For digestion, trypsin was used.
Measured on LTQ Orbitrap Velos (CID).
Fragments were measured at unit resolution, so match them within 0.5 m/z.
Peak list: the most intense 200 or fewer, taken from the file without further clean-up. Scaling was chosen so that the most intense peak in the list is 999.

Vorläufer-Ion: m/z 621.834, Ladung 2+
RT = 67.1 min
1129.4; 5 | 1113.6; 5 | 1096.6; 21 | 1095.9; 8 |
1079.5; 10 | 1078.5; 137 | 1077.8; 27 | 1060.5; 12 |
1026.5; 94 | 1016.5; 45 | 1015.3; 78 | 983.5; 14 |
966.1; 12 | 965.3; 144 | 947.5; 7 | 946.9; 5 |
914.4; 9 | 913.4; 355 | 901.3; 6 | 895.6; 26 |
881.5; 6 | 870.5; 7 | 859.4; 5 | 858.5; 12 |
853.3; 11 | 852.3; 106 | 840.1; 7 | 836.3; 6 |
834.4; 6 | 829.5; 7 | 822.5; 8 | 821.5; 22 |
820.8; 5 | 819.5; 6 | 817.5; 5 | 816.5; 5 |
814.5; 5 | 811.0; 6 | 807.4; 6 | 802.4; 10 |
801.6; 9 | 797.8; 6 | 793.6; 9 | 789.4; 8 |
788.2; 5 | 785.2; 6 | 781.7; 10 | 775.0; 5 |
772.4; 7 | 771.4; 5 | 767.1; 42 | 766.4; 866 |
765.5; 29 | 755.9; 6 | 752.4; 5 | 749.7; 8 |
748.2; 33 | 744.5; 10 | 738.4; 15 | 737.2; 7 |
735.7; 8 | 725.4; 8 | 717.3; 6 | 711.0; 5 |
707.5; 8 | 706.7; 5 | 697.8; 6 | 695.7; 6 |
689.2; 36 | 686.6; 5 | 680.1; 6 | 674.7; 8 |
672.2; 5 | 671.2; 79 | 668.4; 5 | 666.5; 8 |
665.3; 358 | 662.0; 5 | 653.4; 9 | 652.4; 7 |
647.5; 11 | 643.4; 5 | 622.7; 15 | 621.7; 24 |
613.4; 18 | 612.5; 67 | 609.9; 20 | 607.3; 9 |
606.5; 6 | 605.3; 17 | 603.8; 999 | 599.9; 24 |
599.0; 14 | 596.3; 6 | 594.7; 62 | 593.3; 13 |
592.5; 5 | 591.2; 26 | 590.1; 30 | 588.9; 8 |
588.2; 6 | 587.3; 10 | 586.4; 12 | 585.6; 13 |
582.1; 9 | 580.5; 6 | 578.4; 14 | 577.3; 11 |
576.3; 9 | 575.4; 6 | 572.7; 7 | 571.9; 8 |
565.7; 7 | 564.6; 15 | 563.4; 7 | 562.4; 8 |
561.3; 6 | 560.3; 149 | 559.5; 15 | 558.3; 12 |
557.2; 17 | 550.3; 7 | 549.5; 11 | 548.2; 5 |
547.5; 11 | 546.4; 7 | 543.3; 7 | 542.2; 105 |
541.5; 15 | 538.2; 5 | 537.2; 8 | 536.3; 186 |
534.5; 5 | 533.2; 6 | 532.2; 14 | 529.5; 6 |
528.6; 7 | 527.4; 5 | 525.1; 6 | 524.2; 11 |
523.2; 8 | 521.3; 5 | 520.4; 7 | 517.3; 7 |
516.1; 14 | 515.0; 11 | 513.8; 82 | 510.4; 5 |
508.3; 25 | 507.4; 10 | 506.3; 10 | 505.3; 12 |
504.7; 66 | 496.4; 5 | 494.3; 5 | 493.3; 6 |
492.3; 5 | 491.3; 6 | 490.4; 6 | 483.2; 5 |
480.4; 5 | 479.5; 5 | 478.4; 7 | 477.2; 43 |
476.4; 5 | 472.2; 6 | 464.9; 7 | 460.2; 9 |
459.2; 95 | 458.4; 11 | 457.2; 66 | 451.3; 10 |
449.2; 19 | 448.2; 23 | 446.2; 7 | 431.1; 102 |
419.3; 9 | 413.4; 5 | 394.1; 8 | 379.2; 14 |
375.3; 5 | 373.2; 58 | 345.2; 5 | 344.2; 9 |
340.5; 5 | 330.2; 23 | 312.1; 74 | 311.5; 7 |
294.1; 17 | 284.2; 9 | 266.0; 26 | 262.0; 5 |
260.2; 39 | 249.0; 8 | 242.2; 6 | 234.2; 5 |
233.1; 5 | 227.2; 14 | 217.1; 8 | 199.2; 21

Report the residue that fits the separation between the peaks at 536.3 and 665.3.
The distance between the peaks is 129.0, which fits the residue mass of glutamate (E), 129.0.

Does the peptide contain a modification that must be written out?
None.

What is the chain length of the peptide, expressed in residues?
It has 10 residues.

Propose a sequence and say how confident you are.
{"ESLFTEYIIK": "99%"}

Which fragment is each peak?
766.4 y6, 665.3 y5, 913.4 y7, 536.3 y4, 560.3 b5-H2O, 965.3 b8-H2O, 1078.5 b9-H2O, 852.3 b7-H2O, 459.2 b4-H2O, 1026.5 y8, 513.8 y8^2, 312.1 b3-H2O, 504.7 y8-H2O^2, 457.2 y7^2, 373.2 y3, 477.2 b4, 260.2 y2, 689.2 b6-H2O, 895.6 y7-H2O, 448.2 y7-H2O^2, 330.2 b3, 199.2 b2-H2O, 853.3 b7-H2O isotope, 1079.5 b9-H2O isotope, 914.4 y7 isotope, 460.2 b4-H2O isotope, 537.2 y4 isotope, 666.5 y5 isotope, 478.4 b4 isotope, 561.3 b5-H2O isotope

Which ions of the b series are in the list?
b3 and b4.

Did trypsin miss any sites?
Zero missed sites.

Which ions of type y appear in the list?
y2, y3, y4, y5, y6, y7 and y8.